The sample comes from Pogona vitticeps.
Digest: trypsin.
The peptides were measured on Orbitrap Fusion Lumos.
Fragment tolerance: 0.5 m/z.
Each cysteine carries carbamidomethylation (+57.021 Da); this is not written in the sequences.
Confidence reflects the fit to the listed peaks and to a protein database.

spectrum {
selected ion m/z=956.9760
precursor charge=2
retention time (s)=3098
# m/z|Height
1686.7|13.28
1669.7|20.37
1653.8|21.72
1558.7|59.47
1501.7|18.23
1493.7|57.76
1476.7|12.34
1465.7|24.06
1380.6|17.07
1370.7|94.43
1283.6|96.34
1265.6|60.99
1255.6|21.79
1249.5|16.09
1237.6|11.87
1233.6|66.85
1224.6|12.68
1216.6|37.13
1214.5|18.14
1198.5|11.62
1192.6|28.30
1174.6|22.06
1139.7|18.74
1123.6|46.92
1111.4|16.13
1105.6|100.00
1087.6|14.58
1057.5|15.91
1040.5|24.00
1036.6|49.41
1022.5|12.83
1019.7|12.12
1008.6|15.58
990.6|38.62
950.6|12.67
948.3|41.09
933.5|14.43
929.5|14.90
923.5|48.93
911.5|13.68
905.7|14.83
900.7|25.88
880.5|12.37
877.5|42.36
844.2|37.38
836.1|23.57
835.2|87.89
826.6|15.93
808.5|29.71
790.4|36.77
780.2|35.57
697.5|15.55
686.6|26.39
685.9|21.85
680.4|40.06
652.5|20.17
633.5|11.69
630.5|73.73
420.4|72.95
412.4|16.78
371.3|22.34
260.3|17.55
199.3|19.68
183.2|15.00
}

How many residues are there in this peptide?
Number of residues: 16.

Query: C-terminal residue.
K, that is, lysine.

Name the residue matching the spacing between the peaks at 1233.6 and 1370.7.
The gap is 137.1, which matches histidine (H), residue mass 137.1.

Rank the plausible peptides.
LIQGMHQDLSCPICLK - 99%

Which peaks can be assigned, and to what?
199.3 a2 | 260.3 y2 | 412.4 b4 | 420.4 y3 | 630.5 y5 | 652.5 a6 | 680.4 b6 | 685.9 y11++ | 780.2 y13++ | 790.4 y6 | 808.5 b7 | 844.2 y14++ | 877.5 y7 | 900.7 y15++ | 923.5 b8 | 948.3 precursor-H2O++ | 990.6 y8 | 1008.6 a9 | 1036.6 b9 | 1087.6 y9-H2O | 1105.6 y9 | 1123.6 b10 | 1216.6 y10-NH3 | 1233.6 y10 | 1255.6 a11 | 1265.6 b11-H2O | 1283.6 b11 | 1370.7 y11 | 1380.6 b12 | 1476.7 b13-NH3 | 1493.7 b13 | 1501.7 y12 | 1558.7 y13 | 1653.8 b14 | 1669.7 y14-NH3 | 1686.7 y14

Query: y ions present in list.
y2, y3, y5, y6, y7, y8, y9, y10, y11, y12, y13, y14 and y15.

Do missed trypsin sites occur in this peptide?
Missed cleavages: none.

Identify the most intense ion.
The peak at m/z 1105.6 belongs to y9, i.e. the last 9 residues (DLSCPICLK), charge 1+.

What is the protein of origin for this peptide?
Tripartite motif-containing protein 72 (TRIM72, A0A6J0UQD9), residues 8 to 23.